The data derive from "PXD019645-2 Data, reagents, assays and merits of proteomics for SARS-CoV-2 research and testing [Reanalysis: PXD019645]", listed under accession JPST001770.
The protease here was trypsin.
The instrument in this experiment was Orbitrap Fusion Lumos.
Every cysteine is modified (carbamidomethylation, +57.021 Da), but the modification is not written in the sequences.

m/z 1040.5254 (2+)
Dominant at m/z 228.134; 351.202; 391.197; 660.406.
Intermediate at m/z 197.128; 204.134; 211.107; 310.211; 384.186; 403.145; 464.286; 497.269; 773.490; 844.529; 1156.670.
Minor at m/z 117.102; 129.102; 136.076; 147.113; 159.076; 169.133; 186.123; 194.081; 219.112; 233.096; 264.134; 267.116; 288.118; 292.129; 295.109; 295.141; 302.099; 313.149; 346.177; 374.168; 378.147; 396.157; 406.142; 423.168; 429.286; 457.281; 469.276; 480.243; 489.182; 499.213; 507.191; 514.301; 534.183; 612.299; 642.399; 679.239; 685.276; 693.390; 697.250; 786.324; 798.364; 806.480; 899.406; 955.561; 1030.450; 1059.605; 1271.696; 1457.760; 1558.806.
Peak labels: 147.11 is y1+ +K, 204.13 is y2+ +G, 351.20 is y3+ +F, 464.29 is y4+ +I, 660.41 is y6+ +PV, 773.49 is y7+ +L, 844.53 is y8+ +A, 1156.67 is y11+ +PSQ, 1271.70 is y12+ +D, 1457.76 is y14+ +GE, 1558.81 is y15+ +T, 228.13 is b2+ +VQ, 391.20 is b3+ +Y, 129.10 is y1-H2O+, 186.12 is y2-H2O+, 955.56 is y9-NH3+, 211.11 is b2-NH3+, 374.17 is b3-NH3+, 159.08 is int TG, 169.13 is int PV-CO, 197.13 is int PV, 233.10 is int MT, 264.13 is int QY-CO, 267.12 is int YM-CO, 288.12 is int TGE, 292.13 is int QY, 295.11 is int YM, 295.14 is int PSQ-H2O, 302.10 is int GED, 310.21 is int LPV, 313.15 is int PSQ, 378.15 is int YMT-H2O, 384.19 is int PSQA, 396.16 is int YMT, 403.15 is int TGED, 423.17 is int QYM, 457.28 is int PVIF, 497.27 is int PSQAL, 514.30 is int PVIFG, 136.08 is immonium Y
Interpretation: VQYMTGEDPSQALPVIFGK (0.99)
Error: +0.8 ppm
Bonds covered: 13 of 18
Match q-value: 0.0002
Neutral mass: 2079.036 Da
Stretches of unproven order: V1-Q2, G6-E7, P9-Q11, P14-V15